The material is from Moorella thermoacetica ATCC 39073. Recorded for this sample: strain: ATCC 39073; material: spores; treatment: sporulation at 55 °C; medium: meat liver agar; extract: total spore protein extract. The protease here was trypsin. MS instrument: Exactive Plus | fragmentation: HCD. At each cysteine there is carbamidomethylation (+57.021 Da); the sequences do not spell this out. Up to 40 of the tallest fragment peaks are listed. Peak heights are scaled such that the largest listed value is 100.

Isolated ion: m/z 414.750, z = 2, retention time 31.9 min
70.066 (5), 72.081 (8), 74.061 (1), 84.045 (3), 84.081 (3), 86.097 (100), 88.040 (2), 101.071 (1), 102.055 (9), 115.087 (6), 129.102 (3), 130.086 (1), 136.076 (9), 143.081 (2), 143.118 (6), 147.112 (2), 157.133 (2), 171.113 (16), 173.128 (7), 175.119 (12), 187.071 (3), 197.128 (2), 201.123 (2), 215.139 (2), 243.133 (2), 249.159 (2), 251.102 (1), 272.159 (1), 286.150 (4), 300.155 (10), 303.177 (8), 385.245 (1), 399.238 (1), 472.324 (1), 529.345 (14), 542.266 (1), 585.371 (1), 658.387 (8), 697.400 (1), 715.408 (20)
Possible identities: {"LGELIQR": "99%"}
Modifications: none
Monoisotopic mass: 827.4865 Da
Cleavages seen: 5 of 6
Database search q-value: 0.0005
Residues whose order the peaks leave open: none
What each peak is:
  175.119 y1
  303.177 y2
  529.345 y4
  658.387 y5
  715.408 y6
  171.113 b2
  300.155 b3
  286.150 y2-17
  399.238 y3-17
  697.400 y6-18
  143.118 a2
  272.159 a3
  187.071 int(GE)
  215.139 int(EL-28)
  243.133 int(EL)
  84.045 imm E-18
  86.097 imm L/I
  101.071 imm Q
  102.055 imm E